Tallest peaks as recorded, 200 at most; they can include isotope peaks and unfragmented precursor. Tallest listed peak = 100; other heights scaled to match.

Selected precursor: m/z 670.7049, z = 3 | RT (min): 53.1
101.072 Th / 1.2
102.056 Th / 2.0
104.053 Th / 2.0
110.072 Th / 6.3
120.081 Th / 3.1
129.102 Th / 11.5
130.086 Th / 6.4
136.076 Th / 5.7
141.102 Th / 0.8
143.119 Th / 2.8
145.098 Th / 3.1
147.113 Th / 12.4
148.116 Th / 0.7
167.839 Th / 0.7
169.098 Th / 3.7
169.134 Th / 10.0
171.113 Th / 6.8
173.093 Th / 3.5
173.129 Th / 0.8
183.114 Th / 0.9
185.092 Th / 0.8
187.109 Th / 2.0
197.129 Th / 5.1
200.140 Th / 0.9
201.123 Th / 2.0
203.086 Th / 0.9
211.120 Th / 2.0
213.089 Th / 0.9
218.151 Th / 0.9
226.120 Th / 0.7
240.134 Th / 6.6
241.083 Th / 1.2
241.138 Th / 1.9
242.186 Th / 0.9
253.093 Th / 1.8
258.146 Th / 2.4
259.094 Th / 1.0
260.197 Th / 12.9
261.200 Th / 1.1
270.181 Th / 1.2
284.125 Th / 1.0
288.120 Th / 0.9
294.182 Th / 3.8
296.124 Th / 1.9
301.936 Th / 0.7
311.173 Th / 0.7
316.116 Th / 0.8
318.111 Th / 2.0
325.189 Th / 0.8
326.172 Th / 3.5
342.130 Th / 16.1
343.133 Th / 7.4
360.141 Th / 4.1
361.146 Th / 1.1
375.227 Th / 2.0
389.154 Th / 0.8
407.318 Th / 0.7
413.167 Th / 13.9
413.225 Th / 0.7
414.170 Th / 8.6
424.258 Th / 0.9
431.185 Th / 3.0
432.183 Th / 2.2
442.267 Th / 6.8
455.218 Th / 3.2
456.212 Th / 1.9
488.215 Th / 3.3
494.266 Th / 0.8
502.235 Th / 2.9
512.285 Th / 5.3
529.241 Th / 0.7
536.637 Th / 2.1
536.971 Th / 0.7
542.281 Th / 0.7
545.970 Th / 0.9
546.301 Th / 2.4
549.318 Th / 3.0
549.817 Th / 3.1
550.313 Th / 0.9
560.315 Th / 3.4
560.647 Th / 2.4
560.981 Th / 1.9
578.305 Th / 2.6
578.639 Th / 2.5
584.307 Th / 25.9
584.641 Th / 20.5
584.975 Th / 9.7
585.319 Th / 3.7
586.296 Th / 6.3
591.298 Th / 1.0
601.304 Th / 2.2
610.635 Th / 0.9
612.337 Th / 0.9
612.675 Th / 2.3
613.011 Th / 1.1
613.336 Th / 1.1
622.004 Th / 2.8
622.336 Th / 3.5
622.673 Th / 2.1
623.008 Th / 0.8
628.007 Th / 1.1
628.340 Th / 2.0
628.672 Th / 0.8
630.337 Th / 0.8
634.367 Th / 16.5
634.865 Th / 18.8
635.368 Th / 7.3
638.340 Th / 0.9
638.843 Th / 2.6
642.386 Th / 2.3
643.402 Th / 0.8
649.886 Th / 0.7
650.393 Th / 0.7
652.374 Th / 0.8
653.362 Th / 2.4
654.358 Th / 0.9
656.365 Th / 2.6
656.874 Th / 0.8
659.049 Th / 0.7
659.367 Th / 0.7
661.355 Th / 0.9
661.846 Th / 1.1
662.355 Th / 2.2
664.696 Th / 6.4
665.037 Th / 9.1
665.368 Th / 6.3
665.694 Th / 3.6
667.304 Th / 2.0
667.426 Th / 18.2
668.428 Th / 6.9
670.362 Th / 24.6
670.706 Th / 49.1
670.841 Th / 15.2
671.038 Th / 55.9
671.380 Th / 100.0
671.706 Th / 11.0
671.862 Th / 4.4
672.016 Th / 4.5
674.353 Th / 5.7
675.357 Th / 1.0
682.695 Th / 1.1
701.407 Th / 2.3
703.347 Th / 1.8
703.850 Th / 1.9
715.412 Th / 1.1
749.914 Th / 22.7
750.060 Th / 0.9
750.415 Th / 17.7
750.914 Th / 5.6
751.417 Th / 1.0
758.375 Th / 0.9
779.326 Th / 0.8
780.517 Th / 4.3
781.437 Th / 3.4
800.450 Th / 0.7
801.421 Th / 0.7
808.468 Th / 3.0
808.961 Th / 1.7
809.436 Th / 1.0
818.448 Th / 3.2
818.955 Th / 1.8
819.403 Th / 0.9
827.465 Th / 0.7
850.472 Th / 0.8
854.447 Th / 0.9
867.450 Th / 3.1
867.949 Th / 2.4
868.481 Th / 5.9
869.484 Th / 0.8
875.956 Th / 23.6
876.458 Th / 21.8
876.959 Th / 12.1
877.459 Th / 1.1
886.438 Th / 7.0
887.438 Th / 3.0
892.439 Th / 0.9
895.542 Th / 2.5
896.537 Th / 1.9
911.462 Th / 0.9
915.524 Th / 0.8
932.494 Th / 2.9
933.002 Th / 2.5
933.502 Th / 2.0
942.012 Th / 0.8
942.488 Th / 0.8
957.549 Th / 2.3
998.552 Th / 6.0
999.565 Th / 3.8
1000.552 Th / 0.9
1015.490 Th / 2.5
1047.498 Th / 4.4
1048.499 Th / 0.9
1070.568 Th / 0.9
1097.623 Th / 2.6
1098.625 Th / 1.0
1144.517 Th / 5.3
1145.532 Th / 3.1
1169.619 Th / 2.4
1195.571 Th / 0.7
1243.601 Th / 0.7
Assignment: ARVMATIGVTRGLGDHDLK (90%)
Molecular formula: C85H148N28O26S
Theoretical neutral mass: 2009.0840 Da
Matched intensity: 35%
Bond coverage: 8 of 18
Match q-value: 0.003
Observed mass: 2009.093 Da
Order taken from the database: A1-T6, I7-G8, V9-T10, G12-D15
Explained peaks:
- 671.038: parent+++ M+1
- 670.706: parent+++
- 875.956: b17++
- 749.914: b15++
- 876.458: b17++ M+1
- 750.415: b15++ M+1
- 260.197: y2
- 147.113: y1
- 876.959: b17++ M+2
- 129.102: y1-H2O
- 665.037: parent-NH3+++
- 240.134: int(GVT-H2O)
- 130.086: y1-NH3
- 664.696: parent-H2O+++
- 110.072: immonium H
- 665.368: parent-NH3+++ M+1
- 750.914: b15++ M+2
- 512.285: y4
- 818.448: b16++
- 867.450: b17-NH3++
- 932.494: b18++
- 933.002: b18++ M+1
- 867.949: b17-NH3++ M+1
- 258.146: int(GVT)
- 933.502: b18++ M+2
- 211.120: b2-NH3
- 667.304: y6-NH3
- 104.053: immonium M
- 375.227: y3
- 241.138: int(GVT-H2O) M+1
- 818.955: b16++ M+1
- 270.181: int(IGV)
- 261.200: y2 M+1
- 877.459: b17++ M+3
- 751.417: b15++ M+3
- 809.436: b16-H2O++
- 1000.552: b10
- 854.447: y8
- 612.337: b6-H2O
- 242.186: y2-H2O
- 494.266: y4-H2O
- 630.337: b6
- 800.450: b8
- 148.116: y1 M+1

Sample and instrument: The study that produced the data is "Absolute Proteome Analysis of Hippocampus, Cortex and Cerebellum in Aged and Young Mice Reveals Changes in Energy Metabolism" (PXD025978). The analysed material came from Mus musculus. Experimental condition: strain: C57BL/10J; extract: SDS lysate, MED FASP LysC and trypsin digest. The peptides come from proteins digested with trypsin. Setup: Q Exactive HF, HCD.